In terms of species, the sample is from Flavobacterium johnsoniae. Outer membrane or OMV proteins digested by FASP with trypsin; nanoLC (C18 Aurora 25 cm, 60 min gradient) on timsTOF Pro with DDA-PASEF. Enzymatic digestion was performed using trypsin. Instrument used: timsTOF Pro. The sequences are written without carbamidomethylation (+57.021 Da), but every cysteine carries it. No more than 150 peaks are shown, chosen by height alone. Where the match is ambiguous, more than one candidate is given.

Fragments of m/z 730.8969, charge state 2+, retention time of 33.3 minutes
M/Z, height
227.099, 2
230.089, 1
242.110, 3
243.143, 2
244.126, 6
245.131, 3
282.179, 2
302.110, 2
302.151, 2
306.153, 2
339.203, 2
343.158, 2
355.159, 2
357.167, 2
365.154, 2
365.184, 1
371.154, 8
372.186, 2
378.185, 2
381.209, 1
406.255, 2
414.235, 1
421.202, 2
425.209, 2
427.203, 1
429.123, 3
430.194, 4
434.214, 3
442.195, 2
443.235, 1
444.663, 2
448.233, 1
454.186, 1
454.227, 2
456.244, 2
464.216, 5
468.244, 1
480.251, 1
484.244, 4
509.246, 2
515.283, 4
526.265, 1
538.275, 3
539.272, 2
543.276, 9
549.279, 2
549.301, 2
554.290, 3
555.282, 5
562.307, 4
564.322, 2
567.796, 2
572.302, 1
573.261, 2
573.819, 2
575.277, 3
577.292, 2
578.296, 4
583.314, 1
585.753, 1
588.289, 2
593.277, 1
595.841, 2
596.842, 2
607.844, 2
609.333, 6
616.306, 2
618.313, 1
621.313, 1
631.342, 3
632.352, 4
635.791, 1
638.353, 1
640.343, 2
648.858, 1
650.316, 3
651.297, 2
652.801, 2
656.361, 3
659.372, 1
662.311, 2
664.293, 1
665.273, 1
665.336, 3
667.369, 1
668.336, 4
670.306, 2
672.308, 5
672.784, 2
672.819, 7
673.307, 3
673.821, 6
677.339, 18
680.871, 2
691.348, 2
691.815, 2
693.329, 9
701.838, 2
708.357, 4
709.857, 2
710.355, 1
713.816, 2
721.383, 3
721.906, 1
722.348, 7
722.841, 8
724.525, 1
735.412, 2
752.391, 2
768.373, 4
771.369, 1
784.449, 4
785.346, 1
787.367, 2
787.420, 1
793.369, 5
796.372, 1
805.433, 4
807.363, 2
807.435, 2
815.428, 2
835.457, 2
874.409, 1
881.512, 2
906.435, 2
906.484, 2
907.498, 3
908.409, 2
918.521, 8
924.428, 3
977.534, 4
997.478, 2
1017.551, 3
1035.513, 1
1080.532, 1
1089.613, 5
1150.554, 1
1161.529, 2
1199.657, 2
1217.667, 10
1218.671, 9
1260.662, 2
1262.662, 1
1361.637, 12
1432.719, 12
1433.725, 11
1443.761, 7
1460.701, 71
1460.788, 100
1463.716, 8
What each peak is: 244.126 y2 | 372.186 y3 | 509.246 y4 | 677.339 y6 | 805.433 y7 | 918.521 y8 | 573.819 y10^2+ | 1260.662 y11 | 430.194 b4 | 543.276 b5 | 656.361 b6 | 784.449 b7 | 881.512 b8 | 1089.613 b10 | 1217.667 b11 | 609.333 b11^2+ | 227.099 y2-17 | 355.159 y3-17 | 638.353 b6-18 | 1199.657 b11-18 | 648.858 b12-18^2+ | 515.283 a5 | 1460.788 precursor | 1218.671 b11 13C
Best hit: TVNDLLKPAHQPQ [99%]
Modified residues: none | Precursor error: +0.6 ppm | Stretches of unproven order: T1-V2, P12-Q13